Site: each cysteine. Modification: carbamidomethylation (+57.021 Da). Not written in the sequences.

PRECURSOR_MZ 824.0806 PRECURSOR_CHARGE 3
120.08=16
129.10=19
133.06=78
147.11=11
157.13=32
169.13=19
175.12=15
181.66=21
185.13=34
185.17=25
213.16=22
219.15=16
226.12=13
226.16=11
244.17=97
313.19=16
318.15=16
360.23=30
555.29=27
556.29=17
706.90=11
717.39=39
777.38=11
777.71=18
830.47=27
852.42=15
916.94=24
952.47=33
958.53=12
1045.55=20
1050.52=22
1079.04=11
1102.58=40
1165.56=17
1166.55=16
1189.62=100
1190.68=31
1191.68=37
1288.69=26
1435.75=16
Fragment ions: y1 (147.11), y2 (244.17), y15(2+) (852.42), y16(2+) (916.94), y17(2+) (952.47), y19(2+) (1050.52), y20(2+) (1079.04), b2 (185.13), y1-H2O (129.10), y2-H2O (226.16), a2 (157.13), imm F (120.08)
Shortlist:
1. LAEGPVAESFVEGDRNPPVFDPK: 90%
Mods: none | Theoretical neutral mass: 2469.2176 Da | Error: +1.0 ppm | Intensity explained: 31% | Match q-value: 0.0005 | Organism: Mycobacterium tuberculosis | Observed mass: 2469.220 Da | Residues whose order the peaks leave open: L1-A2, P5-V6, S9-D21
Looks chimeric with: IVFVSGSQLGAELATR [z=2] - y1 (175.12), b2 (213.16), b3 (360.23), y7 (717.39), y8 (830.47), y9 (958.53), y11 (1102.58), y12 (1189.62), y13 (1288.69), y14 (1435.75)

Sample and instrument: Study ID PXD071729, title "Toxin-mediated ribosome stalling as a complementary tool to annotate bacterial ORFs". The origin of the sample is Mycobacterium tuberculosis H37Rv. The digesting enzyme was trypsin. MS instrument: Orbitrap Eclipse.